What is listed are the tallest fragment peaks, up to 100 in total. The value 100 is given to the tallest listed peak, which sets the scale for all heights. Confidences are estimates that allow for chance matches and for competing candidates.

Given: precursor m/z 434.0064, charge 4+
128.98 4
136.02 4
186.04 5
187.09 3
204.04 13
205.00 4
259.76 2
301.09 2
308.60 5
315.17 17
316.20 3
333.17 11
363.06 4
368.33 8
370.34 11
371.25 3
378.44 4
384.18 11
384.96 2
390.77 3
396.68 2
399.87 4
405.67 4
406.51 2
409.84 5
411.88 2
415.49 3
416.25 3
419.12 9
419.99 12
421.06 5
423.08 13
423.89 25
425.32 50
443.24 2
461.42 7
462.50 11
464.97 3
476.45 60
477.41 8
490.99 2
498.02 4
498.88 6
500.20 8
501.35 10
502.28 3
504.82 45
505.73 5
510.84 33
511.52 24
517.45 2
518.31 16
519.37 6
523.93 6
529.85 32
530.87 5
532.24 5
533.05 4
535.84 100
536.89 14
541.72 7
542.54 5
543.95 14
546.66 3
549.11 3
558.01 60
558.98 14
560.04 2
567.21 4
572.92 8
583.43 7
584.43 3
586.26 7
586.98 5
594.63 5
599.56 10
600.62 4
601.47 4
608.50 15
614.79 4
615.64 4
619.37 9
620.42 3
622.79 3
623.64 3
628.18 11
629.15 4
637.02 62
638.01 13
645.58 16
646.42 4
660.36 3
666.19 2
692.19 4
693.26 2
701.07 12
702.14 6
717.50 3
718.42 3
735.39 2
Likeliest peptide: AIRIERVIYTGKEGK (confident)
Modified residues: none; Molecular formula: C77H133N23O22; Monoisotopic mass: 1731.9996 Da; Precursor error: -1.8 ppm; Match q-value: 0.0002; Taxon: Homo sapiens; Residues whose order the peaks leave open: A1-E5
Peak assignments: 136.02 is Y immonium | 204.04 is y_2 | 315.17 is y_3-H2O | 333.17 is y_3 | 370.34 is b_6 2+ | 419.99 is b_7 2+ | 425.32 is b_11 3+ | 476.45 is b_8 2+ | 501.35 is y_5-NH3 | 502.28 is y_5-NH3 isotope | 510.84 is b_13 3+ | 518.31 is y_5 | 519.37 is y_5 isotope | 529.85 is b_14 3+ | 558.01 is b_9 2+ | 583.43 is b_5 | 584.43 is b_5 isotope | 599.56 is b_10-H2O 2+ | 608.50 is b_10 2+ | 619.37 is y_6 | 620.42 is y_6 isotope | 637.02 is b_11 2+ | 701.07 is b_12 2+

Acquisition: enzyme=trypsin. Recorded with CID fragmentation (instrument: LTQ Orbitrap Elite). The fragment scans are low resolution (about ±0.5 m/z).